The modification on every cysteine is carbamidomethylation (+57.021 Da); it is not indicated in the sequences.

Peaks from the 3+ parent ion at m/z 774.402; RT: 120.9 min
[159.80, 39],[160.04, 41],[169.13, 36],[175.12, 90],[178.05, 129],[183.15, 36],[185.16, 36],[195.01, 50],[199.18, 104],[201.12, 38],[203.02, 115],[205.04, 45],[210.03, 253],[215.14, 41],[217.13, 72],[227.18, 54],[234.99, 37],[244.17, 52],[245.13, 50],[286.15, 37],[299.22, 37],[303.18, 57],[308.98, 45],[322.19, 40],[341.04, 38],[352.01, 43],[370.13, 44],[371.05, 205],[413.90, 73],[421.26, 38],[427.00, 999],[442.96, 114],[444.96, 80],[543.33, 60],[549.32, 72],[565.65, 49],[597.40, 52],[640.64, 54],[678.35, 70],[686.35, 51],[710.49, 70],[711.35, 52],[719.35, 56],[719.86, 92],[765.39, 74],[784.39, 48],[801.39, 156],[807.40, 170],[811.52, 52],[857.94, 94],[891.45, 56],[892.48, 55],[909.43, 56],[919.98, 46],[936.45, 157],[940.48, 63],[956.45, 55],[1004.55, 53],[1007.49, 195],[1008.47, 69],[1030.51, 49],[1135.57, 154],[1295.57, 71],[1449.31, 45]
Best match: LLEKLLTSQCGAAEEEFVQR
Confidence: 0.99
Next best: -
Calculated mass: 2320.1733 Da
Explained intensity: 22%
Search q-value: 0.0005
Protein match: Small ribosomal subunit protein uS9m (MRPS9, P82933)
Neutral mass: 2320.184 Da
Order not fixed by the main ion series: E3-L5, S8-Q9, C10-A12, F17-V18
Peak assignments: 175.12 (y1), 199.18 (a2), 227.18 (b2), 286.15 (y2-NH3), 303.18 (y2), 549.32 (y4), 597.40 (b5), 678.35 (y5), 710.49 (b6), 807.40 (y6), 811.52 (b7), 936.45 (y7), 1007.49 (y8), 1295.57 (y11)

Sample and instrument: Organisms in this study: Homo sapiens and Mus musculus. Enzymatic digestion was performed using trypsin. The spectra were recorded on Q Exactive.